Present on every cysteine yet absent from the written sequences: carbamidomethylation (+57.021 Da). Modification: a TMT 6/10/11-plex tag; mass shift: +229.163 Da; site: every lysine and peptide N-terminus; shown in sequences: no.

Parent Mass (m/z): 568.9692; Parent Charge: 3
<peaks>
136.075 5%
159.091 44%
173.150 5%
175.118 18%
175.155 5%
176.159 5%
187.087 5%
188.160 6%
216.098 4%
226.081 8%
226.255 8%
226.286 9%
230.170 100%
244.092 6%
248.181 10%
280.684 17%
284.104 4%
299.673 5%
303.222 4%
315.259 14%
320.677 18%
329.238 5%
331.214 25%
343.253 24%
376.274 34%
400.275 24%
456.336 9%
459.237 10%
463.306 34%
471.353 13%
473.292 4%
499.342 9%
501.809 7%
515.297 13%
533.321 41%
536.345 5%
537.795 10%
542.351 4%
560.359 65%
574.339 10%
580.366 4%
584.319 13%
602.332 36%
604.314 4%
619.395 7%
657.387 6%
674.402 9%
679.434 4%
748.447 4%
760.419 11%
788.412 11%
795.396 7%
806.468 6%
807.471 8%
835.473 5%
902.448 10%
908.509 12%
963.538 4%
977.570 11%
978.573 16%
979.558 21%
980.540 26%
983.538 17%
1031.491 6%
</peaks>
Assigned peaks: 376.274 -> y1 | 463.306 -> y2 | 560.359 -> y3 | 280.684 -> y3++ | 674.402 -> y4 | 331.214 -> b1 | 515.297 -> b3 | 602.332 -> b4 | 788.412 -> b5 | 902.448 -> b6 | 1031.491 -> b7 | 542.351 -> y3-H2O | 584.319 -> b4-H2O | 303.222 -> a1 | 400.275 -> a2 | 574.339 -> a4 | 760.419 -> a5 | 159.091 -> imm. W | 230.170 -> intact tag
Peptide call: TPSSWNENPSK
Posterior probability: 0.99
Lower-ranked matches: nothing close
Modifications: only the fixed ones; Formula: C69[13C]8H119N17[15N]2O24; Monoisotopic mass: 1703.8884 Da; Precursor error: -1.6 ppm; Matched intensity: 52%; From protein: Trinucleotide repeat-containing gene 6B protein (TNRC6B, Q9UPQ9); Taxon: Homo sapiens; Measured neutral mass: 1703.886 Da

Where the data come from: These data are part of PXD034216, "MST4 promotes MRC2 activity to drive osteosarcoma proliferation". Organism(s): Homo sapiens. Sample conditions: strain: SaOS-2; material: osteosarcoma cells; tmt mix: MST4 overexpression and empty vector control, three replicates each. The protease here was trypsin. Instrument: Orbitrap Fusion, HCD.